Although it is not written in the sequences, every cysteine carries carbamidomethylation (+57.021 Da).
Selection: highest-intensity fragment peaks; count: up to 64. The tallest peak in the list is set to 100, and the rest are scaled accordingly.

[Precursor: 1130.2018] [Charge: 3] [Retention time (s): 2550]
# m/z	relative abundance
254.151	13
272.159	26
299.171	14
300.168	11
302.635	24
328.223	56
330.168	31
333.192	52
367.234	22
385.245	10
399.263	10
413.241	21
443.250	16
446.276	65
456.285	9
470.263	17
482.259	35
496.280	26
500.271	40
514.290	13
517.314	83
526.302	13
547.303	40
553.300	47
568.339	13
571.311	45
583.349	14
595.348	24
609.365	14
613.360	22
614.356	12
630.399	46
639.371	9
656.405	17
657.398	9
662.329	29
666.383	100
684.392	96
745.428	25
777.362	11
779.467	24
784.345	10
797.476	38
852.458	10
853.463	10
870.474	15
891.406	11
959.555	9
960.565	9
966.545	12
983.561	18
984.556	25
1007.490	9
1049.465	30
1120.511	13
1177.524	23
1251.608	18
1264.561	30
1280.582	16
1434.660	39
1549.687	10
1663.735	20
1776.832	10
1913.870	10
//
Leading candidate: TLLANTNTPMAFAEHLNDGLSGAGTNDDQLMR
P(correct): 99%
PTMs: none | Chemical formula: C141H226N42O51S2 | Mass error: +0.4 ppm | Backbone bonds with an ion: 17 of 31 | Cleavage: one end was not made by the enzyme | Stretches of unproven order: T1-L3, N5-T6, N7-T8, P9-E14, G19-L20, G24-T25, Q29-R32
Ions assigned: 299.171 is internal LAN, 328.223 is b3, 399.263 is b4, 496.280 is b5-17, 547.303 is y4, 614.356 is b6, 662.329 is y5, 777.362 is y6, 891.406 is y7, 1049.465 is y9, 1120.511 is y10, 1177.524 is y11, 1264.561 is y12, 1280.582 is y24^2, 1434.660 is y14, 1549.687 is y15, 1663.735 is y16, 1776.832 is y17, 1913.870 is y18

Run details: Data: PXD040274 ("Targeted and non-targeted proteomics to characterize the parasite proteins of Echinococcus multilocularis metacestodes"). Source species: Echinococcus multilocularis. Sample conditions: material: metacestode vesicle tissue; method: nanoLC C18, Q Exactive, data-dependent label-free. Peptides were produced with trypsin as the protease. The fragmentation method was HCD.